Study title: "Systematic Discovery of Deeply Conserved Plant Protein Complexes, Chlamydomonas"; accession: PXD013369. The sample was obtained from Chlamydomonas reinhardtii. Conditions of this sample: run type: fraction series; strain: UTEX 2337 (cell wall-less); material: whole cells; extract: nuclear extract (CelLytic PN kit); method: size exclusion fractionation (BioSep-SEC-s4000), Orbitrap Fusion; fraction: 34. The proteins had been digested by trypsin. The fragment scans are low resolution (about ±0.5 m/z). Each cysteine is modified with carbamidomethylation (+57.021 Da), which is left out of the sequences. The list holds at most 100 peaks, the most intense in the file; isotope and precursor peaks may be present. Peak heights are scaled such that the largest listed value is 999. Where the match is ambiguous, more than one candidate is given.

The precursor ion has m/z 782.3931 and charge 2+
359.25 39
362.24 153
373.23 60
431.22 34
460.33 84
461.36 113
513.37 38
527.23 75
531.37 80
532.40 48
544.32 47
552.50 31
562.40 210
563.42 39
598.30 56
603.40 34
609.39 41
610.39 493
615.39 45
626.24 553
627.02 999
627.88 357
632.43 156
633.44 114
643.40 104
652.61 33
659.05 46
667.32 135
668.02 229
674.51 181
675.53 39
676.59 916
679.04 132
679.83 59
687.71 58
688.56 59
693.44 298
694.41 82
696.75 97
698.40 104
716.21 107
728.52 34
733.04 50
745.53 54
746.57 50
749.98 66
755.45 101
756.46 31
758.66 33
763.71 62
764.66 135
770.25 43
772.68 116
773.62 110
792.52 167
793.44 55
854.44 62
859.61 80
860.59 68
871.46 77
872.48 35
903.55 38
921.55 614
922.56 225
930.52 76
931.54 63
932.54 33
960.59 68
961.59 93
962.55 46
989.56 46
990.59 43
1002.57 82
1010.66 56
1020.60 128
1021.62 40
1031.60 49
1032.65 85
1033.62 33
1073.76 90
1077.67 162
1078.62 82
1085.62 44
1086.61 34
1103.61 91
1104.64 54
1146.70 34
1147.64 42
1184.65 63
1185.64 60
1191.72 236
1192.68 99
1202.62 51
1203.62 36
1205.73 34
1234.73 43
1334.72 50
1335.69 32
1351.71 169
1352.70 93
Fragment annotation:
362.24: y4
373.23: b3
461.36: y5
527.23: b5-NH3
544.32: b5
562.40: y6
563.42: y6 13C
615.39: a6
626.24: b6-NH3
643.40: b6
676.59: y13++
693.44: y7
694.41: y7 13C
755.45: b7-NH3
756.46: b7-NH3 13C
792.52: y8
793.44: y8 13C
854.44: b8-NH3
871.46: b8
872.48: b8 13C
903.55: y9-H2O
921.55: y9
922.56: y9 13C
1002.57: b9
1020.60: y10
1021.62: y10 13C
1077.67: y11
1078.62: y11 13C
1085.62: b10-H2O
1103.61: b10
1104.64: b10 13C
1184.65: b11-H2O
1191.72: y12
1192.68: y12 13C
1202.62: b11
1203.62: b11 13C
1334.72: y13-NH3
1335.69: y13-NH3 13C
1351.71: y13
1352.70: y13 13C
Call: VICNGVEVMTVGGTK
Confidence: 0.99
Other candidates: none
Mods: only the fixed ones; Elemental formula: C65H114N18O22S2; Calculated mass: 1562.7796 Da; Cleavages seen: 10 of 14; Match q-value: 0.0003; Source protein: 50S ribosomal protein L31 (CHLRE_08g365400v5, A8J3Z3); Species: Chlamydomonas reinhardtii; Observed mass: 1562.772 Da